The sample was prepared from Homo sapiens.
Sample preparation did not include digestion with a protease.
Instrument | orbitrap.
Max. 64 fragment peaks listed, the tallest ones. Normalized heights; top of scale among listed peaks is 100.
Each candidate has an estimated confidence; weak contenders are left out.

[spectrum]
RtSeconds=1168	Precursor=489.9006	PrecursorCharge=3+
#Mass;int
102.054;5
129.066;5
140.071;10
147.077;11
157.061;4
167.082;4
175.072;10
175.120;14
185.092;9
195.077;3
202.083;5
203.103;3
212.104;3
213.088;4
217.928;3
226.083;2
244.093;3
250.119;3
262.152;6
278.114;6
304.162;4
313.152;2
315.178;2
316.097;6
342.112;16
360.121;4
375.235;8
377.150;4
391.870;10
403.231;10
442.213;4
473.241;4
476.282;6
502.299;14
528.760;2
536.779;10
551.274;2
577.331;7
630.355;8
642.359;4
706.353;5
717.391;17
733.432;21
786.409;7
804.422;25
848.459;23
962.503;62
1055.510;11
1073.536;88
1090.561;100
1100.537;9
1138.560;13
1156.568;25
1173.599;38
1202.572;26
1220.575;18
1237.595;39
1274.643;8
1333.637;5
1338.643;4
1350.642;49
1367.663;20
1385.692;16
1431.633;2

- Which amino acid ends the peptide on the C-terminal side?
  Arginine, i.e. R.

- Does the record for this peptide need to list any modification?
  Yes, it bears oxidation on M3.

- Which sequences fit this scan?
  ETM(+15.99)QNDRTTISR 0.99

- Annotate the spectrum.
  y9	1090.561
y9-NH3	1073.536
y8	962.503
y10	1237.595
y10-CH4SO	1173.599
y7	848.459
y6	733.432
y10-NH3	1220.575
y1	175.120
y9-H2O(2+)	536.779
y3	375.235
y11-CH4SO	1274.643
y5	577.331
y4	476.282
y2	262.152
a1	102.054
y11	1338.643
y8-NH3(2+)	473.241
b3-H2O	360.121
b2-H2O	213.088
TM(+15.99)Q internal	377.150
a2	203.103

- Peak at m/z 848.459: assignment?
  The ion observed at m/z 848.459 is y7. It represents the last 7 residues (DRTTISR), charge 1+.

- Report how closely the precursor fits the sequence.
  Expected m/z 489.9001; deviation +1.1 ppm.